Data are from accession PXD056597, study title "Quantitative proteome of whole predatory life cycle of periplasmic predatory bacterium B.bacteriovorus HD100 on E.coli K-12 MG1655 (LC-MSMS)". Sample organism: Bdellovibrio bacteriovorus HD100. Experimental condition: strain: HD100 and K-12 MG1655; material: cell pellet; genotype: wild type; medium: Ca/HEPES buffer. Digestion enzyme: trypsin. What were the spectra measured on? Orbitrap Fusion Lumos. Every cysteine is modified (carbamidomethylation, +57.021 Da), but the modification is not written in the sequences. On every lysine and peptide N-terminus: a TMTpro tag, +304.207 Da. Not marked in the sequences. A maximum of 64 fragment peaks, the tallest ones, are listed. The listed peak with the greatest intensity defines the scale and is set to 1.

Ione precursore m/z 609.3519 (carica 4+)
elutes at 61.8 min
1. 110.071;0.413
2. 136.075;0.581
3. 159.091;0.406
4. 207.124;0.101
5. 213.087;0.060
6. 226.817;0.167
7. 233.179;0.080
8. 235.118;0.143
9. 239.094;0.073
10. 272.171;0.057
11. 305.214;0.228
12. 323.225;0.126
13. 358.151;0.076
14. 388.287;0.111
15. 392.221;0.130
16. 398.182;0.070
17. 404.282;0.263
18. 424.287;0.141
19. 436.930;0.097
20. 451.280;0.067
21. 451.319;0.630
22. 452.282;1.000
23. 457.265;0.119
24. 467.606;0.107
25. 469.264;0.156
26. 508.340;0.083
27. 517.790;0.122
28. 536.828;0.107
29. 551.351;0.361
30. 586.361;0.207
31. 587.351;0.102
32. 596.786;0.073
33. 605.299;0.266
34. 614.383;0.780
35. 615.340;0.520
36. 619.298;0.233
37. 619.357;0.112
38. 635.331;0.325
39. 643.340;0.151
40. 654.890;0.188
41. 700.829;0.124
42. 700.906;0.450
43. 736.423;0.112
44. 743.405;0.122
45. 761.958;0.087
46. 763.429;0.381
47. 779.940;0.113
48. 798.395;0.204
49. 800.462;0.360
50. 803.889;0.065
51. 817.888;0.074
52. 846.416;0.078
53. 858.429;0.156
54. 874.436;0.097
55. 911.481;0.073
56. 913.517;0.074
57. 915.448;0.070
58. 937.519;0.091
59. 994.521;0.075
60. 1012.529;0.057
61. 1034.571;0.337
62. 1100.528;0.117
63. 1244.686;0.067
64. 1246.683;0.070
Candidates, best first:
1. VFPDLSAPEVKPHHPR [very strong, 99%]
Modifications: only the fixed ones
Theoretical neutral mass: 2433.3778 Da
Matched intensity: 21%
Protein match: RDD domain-containing protein (Bd1242, Q6MNK7)
Protein positions: 2-17
Species: Bdellovibrio bacteriovorus
Residues whose order the peaks leave open: P3-D4, P8-K11, P12-H14, P15-R16
Fragment ions:
272.17	y2
643.34	y5
700.91	y9++
467.61	y9+++
736.42	y10++
779.94	y11++
404.28	b1
551.35	b2
763.43	b4
110.07	Imm-H
305.21	whole tag
Another precursor seems to contribute: FYQDGQGHYPHWYK [z=4] - y1 451.32, y2 614.38, b2 615.34, b3 743.41, y3 800.46, b4 858.43, b5 915.45, y4 937.52, y5 1034.57, b7 1100.53